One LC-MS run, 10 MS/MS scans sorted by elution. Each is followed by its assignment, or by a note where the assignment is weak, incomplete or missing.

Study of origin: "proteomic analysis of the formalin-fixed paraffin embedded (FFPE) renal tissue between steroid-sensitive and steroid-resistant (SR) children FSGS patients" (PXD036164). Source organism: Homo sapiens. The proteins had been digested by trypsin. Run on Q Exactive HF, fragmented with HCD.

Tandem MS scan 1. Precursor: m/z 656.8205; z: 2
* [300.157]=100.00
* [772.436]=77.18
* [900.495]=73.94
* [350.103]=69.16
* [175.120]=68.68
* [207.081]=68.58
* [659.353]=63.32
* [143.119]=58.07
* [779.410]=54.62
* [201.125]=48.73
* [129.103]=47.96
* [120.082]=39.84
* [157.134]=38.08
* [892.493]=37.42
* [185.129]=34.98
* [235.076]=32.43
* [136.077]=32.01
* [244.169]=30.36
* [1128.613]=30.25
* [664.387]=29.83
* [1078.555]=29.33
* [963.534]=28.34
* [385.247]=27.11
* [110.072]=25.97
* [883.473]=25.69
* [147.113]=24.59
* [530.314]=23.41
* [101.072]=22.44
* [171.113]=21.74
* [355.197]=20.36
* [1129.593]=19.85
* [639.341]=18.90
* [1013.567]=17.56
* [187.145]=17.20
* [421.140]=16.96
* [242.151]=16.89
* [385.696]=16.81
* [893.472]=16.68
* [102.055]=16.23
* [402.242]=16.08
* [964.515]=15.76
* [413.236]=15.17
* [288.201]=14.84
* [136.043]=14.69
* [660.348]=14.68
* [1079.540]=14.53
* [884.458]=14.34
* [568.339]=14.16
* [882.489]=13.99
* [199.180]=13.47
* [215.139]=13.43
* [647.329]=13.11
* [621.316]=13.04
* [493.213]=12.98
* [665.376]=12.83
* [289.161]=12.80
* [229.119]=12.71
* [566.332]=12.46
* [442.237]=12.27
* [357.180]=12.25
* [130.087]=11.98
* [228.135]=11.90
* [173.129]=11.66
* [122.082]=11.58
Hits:
- M[+31.9898]ADALDNYVIR: high, 85%
- something unlisted: very low, 15%
Fragment annotation:
175.120: y1
288.201: y2
664.387: y5
779.410: y6
892.493: y7
963.534: y8
1078.555: y9
235.076: b2
350.103: b3
421.140: b4
136.043: a1
207.081: a2
300.157: internal DAL
136.077: imm Y

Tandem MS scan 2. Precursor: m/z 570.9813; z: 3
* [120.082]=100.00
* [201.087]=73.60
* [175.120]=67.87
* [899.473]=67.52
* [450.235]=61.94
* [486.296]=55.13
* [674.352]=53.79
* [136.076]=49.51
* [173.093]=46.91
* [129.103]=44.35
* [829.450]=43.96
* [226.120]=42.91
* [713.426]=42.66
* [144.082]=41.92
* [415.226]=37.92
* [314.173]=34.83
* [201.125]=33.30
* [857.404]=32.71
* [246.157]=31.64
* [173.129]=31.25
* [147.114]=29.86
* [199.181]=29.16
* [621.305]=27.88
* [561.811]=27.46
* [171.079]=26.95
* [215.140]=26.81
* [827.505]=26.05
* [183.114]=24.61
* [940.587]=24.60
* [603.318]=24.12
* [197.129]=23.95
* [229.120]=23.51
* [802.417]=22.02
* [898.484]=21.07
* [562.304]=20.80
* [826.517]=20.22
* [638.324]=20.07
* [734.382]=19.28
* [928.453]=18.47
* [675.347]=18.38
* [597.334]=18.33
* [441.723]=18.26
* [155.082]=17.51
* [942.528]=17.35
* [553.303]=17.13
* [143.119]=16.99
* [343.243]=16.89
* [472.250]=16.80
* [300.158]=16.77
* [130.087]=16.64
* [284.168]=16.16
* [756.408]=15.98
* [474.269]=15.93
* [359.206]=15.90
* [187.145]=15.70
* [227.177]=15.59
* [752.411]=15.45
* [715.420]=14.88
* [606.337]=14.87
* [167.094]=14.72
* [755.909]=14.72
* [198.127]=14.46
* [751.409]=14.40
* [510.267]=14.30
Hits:
- VTAEVVLAH[+57.0215]LGGGSTSR: low, 40%
- something unlisted: low, 60%
Fragment annotation:
175.120: y1
450.235: y4
621.305: y7
734.382: y8
928.453: y9
606.337: y12^2
755.909: y15^2
201.125: b2
597.334: y12-18^2
183.114: b2-18
173.129: a2
756.408: y15^2 13C

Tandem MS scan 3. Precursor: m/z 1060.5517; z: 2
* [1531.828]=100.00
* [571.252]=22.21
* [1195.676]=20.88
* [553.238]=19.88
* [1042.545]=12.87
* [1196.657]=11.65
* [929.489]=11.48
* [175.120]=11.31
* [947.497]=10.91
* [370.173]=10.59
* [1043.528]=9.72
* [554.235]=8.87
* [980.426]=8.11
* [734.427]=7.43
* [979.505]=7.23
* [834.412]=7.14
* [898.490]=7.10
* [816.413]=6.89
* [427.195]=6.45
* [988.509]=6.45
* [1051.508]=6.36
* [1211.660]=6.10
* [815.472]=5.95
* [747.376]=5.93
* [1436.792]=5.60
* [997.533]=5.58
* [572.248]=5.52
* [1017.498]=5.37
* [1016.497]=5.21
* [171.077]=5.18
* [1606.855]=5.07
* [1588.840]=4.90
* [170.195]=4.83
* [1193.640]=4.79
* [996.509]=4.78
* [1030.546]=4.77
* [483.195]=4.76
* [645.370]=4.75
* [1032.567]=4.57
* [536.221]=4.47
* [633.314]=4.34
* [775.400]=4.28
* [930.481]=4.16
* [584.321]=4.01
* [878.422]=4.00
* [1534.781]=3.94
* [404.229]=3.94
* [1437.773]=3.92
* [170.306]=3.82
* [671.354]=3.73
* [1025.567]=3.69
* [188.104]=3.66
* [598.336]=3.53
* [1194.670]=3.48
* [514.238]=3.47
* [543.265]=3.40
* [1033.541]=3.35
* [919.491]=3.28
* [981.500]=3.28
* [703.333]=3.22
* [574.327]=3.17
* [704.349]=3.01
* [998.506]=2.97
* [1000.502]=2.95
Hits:
- GSP[+15.9949]GAQGP[+15.9949]P[+15.9949]GAP[+15.9949]GPLGIAGITGAR: very low, 35%
- something unlisted: moderate, 65%
Fragment annotation:
175.120: y1
404.229: y4
574.327: y6
645.370: y7
815.472: y9
1195.676: y13
598.336: y13^2
1436.792: y16
1606.855: y18
988.509: y22^2
571.252: b7
1531.828: y17-18
1588.840: y18-18
979.505: y22-18^2
553.238: b7-18
171.077: internal P[+15.9949]G
370.173: internal P[+15.9949]GAQ
427.195: internal P[+15.9949]GAQG

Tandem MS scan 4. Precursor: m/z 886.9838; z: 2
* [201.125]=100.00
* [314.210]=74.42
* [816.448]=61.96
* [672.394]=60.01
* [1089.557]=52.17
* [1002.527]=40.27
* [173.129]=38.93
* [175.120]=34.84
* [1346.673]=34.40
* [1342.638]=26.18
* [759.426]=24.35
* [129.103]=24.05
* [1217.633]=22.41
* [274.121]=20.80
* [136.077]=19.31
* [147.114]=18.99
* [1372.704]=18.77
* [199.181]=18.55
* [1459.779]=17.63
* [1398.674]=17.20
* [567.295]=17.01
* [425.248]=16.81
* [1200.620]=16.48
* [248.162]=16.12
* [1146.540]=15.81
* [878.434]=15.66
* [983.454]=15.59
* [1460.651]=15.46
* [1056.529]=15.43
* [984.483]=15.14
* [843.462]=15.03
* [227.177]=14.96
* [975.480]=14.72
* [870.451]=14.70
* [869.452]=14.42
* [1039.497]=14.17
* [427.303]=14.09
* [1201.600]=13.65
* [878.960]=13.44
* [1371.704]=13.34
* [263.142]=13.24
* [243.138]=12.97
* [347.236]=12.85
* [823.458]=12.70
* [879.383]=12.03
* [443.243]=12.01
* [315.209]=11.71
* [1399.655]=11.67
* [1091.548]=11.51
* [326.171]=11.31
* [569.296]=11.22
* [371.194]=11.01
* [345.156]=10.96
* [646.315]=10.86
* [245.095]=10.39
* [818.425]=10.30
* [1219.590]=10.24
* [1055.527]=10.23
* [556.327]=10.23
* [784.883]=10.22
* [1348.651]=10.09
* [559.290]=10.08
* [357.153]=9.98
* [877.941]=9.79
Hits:
- TVIIEQSWGSPK[+100.0160]VTK: high, 90%
Fragment annotation:
147.114: y1
248.162: y2
347.236: y3
672.394: y5
759.426: y6
816.448: y7
1002.527: y8
1089.557: y9
1217.633: y10
1346.673: y11
1459.779: y12
201.125: b2
314.210: b3
556.327: b5
129.103: y1-18
1200.620: y10-17
173.129: a2
199.181: internal II-28
227.177: internal II
274.121: internal SW
326.171: internal PK[+100.0160]
371.194: internal IEQ

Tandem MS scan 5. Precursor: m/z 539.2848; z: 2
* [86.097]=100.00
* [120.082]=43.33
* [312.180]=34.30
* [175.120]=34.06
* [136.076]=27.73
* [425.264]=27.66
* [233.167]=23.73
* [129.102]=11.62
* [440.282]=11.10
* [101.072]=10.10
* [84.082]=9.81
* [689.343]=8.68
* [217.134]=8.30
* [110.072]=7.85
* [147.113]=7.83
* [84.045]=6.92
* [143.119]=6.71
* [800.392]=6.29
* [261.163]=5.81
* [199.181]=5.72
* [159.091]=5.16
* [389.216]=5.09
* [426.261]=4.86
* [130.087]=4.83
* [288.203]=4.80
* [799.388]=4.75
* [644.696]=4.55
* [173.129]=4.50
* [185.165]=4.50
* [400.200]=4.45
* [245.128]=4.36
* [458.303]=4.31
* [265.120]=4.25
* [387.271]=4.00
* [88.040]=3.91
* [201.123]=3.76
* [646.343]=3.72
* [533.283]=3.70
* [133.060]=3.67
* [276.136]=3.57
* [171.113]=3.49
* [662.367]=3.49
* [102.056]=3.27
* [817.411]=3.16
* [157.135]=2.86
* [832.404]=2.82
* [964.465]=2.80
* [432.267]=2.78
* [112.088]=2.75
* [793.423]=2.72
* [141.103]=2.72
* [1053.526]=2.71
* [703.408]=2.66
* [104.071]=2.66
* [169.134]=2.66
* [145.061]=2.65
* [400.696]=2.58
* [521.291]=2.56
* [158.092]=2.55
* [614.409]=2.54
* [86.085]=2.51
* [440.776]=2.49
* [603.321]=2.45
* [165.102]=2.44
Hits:
- LFQC[+47.9847]LLHR: high, 90%
Fragment annotation:
175.120: y1
312.180: y2
425.264: y3
689.343: y5
817.411: y6
964.465: y7
261.163: b2
389.216: b3
158.092: y1-17
400.696: y6-17^2
233.167: a2
276.136: internal FQ
84.045: imm Q-17
86.097: imm L/I
101.072: imm Q
110.072: imm H
112.088: imm R-17
120.082: imm F

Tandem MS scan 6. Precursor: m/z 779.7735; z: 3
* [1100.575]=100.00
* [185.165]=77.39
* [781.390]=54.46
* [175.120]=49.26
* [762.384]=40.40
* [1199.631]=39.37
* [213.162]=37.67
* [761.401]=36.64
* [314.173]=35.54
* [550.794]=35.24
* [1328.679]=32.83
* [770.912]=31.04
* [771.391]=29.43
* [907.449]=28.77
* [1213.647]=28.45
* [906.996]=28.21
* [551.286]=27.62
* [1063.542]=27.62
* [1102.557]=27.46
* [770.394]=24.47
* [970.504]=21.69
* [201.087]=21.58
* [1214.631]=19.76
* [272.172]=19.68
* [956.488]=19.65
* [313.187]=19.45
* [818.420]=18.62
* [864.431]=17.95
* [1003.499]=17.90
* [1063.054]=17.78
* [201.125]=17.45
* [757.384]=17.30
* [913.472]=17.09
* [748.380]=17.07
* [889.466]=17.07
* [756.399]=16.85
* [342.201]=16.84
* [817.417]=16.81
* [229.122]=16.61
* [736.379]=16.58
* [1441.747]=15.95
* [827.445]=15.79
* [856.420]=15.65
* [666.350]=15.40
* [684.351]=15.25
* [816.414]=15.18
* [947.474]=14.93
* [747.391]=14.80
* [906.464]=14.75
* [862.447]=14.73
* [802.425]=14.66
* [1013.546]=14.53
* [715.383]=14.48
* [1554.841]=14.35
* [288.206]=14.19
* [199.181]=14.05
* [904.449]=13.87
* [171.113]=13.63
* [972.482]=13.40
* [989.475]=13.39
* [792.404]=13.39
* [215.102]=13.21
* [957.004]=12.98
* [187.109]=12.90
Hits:
- LVGQGASAVLLDLPNSGGEAQAK[+14.0157]K: very low, 25%
- LVGQGASAVLLDLPNSGGE[+14.0157]AQAKK: very low, 10%
- something unlisted: moderate, 65%
Fragment annotation for the leading candidate:
802.425: y8
889.466: y9
1003.499: y10
1100.575: y11
550.794: y11^2
1213.647: y12
1328.679: y13
1441.747: y14
1554.841: y15
827.445: y16^2
970.504: y20^2
1063.054: y22^2
213.162: b2
684.351: b8
666.350: b8-18
185.165: a2
342.201: internal LLD

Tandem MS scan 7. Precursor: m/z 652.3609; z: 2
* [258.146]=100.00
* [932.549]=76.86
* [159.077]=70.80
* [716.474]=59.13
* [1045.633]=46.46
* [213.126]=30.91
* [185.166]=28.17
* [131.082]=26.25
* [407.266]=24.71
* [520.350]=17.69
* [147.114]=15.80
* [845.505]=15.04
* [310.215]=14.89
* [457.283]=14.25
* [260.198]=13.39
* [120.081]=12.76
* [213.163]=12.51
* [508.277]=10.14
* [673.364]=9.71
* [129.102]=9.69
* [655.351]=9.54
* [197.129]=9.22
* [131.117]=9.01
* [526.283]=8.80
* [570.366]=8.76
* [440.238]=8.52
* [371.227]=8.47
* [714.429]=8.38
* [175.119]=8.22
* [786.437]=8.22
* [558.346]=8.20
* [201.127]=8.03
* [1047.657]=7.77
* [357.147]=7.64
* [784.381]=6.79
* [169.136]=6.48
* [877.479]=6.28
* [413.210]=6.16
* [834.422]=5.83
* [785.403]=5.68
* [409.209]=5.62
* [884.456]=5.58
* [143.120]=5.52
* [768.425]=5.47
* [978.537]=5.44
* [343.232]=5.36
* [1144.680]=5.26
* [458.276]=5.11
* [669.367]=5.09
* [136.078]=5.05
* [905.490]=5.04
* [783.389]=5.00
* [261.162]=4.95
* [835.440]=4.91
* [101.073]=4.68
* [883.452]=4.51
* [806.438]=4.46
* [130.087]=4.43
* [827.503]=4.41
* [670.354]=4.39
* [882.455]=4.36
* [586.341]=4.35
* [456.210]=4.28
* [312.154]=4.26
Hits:
- [+27.9949]-SPLTYGVGVLNR: very low, 35%
- something unlisted: moderate, 65%
Fragment annotation:
175.119: y1
558.346: y5
714.429: y7
877.479: y8
978.537: y9
409.209: b4-18
884.456: b9-18
136.078: imm Y

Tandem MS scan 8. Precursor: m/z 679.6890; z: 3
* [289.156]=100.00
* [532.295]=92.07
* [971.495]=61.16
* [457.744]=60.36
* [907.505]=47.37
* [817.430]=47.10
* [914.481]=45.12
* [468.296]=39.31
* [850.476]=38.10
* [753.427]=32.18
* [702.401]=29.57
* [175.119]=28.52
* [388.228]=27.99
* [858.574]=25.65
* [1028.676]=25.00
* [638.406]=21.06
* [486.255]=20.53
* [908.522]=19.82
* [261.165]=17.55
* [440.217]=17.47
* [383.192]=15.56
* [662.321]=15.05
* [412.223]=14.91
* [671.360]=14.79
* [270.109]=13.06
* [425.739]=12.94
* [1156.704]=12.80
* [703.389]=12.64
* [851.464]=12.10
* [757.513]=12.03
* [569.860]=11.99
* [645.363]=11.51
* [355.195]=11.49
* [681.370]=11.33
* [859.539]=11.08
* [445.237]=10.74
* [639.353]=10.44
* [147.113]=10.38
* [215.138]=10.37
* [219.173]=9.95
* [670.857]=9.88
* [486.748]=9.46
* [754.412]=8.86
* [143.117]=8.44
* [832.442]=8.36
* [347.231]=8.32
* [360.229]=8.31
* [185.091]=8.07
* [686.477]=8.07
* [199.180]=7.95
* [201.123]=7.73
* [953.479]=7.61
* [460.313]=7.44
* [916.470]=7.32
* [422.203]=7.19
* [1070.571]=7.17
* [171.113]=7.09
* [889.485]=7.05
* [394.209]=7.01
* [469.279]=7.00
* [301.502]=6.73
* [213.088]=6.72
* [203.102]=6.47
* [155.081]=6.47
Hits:
- WN[+0.9840]FEKFLVGPDGIPIM[+15.9949]R at M+1: high, 90%
Fragment annotation:
175.119: y1
532.295: y4
702.401: y6
817.430: y7
914.481: y8
457.744: y8^2
971.495: y9
486.255: y9^2
1070.571: y10
468.296: y4-64
638.406: y6-64
753.427: y7-64
850.476: y8-64
907.505: y9-64
916.470: y16-18^2
270.109: internal GPD
360.229: internal FLV
383.192: internal PDGI

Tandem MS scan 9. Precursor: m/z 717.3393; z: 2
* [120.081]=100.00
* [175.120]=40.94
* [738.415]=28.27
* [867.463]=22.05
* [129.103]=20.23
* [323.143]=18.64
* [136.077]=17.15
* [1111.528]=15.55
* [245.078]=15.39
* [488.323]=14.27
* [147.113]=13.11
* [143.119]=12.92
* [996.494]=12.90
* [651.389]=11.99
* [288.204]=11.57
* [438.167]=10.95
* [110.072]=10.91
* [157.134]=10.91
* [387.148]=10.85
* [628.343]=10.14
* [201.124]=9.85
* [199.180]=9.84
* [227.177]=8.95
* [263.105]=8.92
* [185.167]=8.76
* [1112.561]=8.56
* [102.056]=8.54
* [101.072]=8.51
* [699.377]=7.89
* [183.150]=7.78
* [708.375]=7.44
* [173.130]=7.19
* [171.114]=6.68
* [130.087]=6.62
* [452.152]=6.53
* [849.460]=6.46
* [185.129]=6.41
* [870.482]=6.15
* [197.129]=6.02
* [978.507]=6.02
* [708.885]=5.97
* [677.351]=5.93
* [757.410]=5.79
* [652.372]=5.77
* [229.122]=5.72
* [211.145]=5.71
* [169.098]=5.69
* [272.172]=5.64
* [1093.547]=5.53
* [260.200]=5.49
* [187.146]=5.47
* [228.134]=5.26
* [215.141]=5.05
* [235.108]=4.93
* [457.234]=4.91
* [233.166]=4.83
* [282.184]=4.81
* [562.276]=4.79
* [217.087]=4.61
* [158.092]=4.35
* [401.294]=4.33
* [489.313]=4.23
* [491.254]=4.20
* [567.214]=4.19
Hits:
- [+27.9949]-FFDEESYSLLR: high, 85%
- something unlisted: very low, 15%
Fragment annotation:
175.120: y1
288.204: y2
401.294: y3
488.323: y4
651.389: y5
738.415: y6
867.463: y7
996.494: y8
1111.528: y9
323.143: b2
438.167: b3
567.214: b4
158.092: y1-17
849.460: y7-18
978.507: y8-18
173.130: internal SL-28
199.180: internal LL-28
201.124: internal SL
227.177: internal LL
235.108: internal FD-28
245.078: internal DE
263.105: internal FD
102.056: imm E
120.081: imm F
136.077: imm Y

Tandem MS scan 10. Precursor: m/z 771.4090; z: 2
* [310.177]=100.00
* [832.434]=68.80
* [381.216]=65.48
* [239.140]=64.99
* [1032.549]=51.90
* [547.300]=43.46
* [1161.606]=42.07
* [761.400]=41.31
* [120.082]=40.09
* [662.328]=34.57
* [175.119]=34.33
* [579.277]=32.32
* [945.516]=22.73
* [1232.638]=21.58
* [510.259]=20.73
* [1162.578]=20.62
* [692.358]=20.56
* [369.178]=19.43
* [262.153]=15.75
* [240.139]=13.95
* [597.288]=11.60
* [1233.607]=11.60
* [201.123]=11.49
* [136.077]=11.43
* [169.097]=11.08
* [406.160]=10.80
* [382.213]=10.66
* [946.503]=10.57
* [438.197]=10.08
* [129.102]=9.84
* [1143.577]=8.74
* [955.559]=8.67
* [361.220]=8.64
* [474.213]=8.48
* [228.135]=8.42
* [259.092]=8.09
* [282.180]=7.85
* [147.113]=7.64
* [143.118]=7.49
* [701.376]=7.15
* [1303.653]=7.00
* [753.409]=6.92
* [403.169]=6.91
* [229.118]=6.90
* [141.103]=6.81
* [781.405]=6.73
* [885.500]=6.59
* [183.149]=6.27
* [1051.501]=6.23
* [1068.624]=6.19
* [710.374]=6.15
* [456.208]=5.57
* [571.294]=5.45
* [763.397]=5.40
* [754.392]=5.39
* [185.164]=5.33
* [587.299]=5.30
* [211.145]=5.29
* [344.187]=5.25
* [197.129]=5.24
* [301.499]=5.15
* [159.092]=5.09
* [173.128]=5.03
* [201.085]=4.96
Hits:
- [+27.9949]-LPAAESLAVDWVSR: high, 90%
Fragment annotation:
175.119: y1
262.153: y2
361.220: y3
547.300: y4
662.328: y5
761.400: y6
832.434: y7
945.516: y8
1032.549: y9
1161.606: y10
1232.638: y11
1303.653: y12
239.140: b2
310.177: b3
381.216: b4
510.259: b5
597.288: b6
710.374: b7
781.405: b8
1143.577: y10-18
579.277: b6-18
692.358: b7-18
763.397: b8-18
211.145: a2
282.180: a3
141.103: internal PA-28
169.097: internal PA
173.128: internal SL-28
201.123: internal SL
369.178: internal PAAE
456.208: internal PAAES
159.092: imm W